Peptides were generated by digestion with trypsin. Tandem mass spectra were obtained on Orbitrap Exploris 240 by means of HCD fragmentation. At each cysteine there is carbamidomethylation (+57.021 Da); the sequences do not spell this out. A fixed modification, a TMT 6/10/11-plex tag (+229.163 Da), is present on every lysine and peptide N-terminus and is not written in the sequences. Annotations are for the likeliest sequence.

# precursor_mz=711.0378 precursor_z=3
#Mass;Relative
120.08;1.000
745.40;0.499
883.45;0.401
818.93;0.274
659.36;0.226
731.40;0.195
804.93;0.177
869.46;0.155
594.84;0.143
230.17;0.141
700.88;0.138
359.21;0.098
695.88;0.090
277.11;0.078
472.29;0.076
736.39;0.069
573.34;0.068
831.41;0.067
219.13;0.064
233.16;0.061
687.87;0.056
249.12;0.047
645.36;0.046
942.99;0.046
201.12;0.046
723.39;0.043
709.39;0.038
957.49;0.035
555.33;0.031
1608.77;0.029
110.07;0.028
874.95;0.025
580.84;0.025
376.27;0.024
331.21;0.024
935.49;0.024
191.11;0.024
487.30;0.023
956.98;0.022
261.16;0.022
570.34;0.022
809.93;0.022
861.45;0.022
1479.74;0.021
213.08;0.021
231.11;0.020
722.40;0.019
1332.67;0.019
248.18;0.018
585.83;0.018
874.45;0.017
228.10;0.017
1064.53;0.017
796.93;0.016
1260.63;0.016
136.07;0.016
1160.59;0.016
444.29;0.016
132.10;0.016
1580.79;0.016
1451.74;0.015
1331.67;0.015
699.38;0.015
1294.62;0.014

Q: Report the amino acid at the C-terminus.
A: Serine, S.

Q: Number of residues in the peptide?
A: Peptide length = 14 residues.

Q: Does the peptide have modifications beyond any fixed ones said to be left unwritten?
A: No, none to report.

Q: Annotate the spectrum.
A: {"imm F": 120.08, "b9(2+)": 745.40, "b11(2+)": 883.45, "b10(2+)": 818.93, "b7(2+)": 659.36, "b6(2+)": 594.84, "tag ion": 230.17, "b8-18(2+)": 700.88, "b1": 359.21, "int(FE)": 277.11, "b2": 472.29, "b9-18(2+)": 736.39, "b3": 573.34, "b5": 831.41, "y2": 219.13, "int(FL-28)": 233.16, "int(FE-28)": 249.12, "y2-18": 201.12, "b12(2+) iso1": 957.49, "b3-18": 555.33, "b11-18(2+) iso1": 874.95, "a1": 331.21, "int(EK)": 487.30, "b12(2+)": 956.98, "int(FL)": 261.16, "b10-18(2+)": 809.93, "b6-18(2+)": 585.83, "b11-18(2+)": 874.45, "a2": 444.29}

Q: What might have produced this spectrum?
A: ELTEEKETAFEFLS
Probability correct: 99%

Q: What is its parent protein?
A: Malate dehydrogenase, cytoplasmic (Mdh1, P14152), residues 319 to 332.

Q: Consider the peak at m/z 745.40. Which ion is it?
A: It is b9(2+) at m/z 745.40: the first 9 residues (ELTEEKETA), charge 2+.

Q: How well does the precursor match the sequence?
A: The m/z should be 711.0452 in theory, so the error is -10.4 ppm.